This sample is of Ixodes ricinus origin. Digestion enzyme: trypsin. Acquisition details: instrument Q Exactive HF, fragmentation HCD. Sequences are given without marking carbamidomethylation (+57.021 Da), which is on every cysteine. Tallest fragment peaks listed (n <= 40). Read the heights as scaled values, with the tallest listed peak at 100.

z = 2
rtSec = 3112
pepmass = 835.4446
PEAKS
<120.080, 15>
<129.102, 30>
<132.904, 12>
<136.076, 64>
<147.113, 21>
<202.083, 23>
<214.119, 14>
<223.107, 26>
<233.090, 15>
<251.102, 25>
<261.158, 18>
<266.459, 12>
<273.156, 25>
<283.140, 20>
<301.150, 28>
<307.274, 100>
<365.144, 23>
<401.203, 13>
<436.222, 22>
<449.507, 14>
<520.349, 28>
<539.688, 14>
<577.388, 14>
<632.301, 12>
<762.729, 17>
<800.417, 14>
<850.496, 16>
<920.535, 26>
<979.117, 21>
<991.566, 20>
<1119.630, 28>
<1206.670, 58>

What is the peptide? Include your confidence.
  YSGGVSGAAASEILFIK [near certain, 99%]

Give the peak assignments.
{"147.11": "y1+", "520.35": "y4+", "920.54": "y8+", "991.57": "y9+", "1119.63": "y11+", "1206.67": "y12+", "251.10": "b2+", "365.14": "b4+", "129.10": "y1-H2O+", "233.09": "b2-H2O+", "223.11": "a2+", "202.08": "int. SGG", "214.12": "int. GGV", "261.16": "int. LF", "301.15": "int. SGGV", "401.20": "int. ASEI", "120.08": "imm(F)", "136.08": "imm(Y)"}